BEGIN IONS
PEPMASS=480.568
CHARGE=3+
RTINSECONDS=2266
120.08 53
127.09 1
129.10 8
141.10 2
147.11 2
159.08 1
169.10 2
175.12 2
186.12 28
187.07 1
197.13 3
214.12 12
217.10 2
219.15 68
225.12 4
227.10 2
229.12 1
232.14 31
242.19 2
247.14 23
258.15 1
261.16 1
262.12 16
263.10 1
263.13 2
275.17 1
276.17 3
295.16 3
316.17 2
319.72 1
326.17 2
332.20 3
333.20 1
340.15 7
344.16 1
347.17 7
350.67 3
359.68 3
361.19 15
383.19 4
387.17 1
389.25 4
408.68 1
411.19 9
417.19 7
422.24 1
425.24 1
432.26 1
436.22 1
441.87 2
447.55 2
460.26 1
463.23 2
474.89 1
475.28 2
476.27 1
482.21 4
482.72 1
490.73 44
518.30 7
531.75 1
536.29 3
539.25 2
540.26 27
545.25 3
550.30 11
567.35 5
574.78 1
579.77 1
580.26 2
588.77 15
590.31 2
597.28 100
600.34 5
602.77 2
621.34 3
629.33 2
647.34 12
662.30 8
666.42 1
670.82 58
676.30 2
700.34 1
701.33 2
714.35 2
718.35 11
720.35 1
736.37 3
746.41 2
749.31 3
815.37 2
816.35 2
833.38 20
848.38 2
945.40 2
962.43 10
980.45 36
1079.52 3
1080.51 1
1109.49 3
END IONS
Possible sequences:
- VFNVFDENKDGR - very high, 99%
Chemical formula: C63H94N18O21 | Cleavages seen: 10 of 11 | Taxon: Homo sapiens | Neutral mass: 1438.682 Da | Order taken from the database: N8-K9
Fragment matches: immonium F at 120.08, y1 at 175.12, internal NV-CO at 186.12, internal NV at 214.12, a2 at 219.15, y2 at 232.14, b2 at 247.14, internal FN at 262.12, y5++ at 295.16, b3-NH3 at 344.16, y3 at 347.17, y6-H2O++ at 350.67, y6++ at 359.68, b3 at 361.19, y7-NH3++ at 408.68, y7++ at 417.19, a4 at 432.26, y11+++ at 447.55, b4 at 460.26, prec-NH3+++ at 474.89, y8-NH3++ at 482.21, y8++ at 490.73, y9-NH3++ at 531.75, y9++ at 540.26, y10-NH3++ at 588.77, y10++ at 597.28, y11-NH3++ at 662.30, y11++ at 670.82, y6-H2O at 700.34, y6-NH3 at 701.33, y6 at 718.35, prec++ at 720.35, y7-H2O at 815.37, y7-NH3 at 816.35, y7 at 833.38, y8 at 980.45, y9 at 1079.52

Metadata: Species: Homo sapiens. Frag. method: HCD.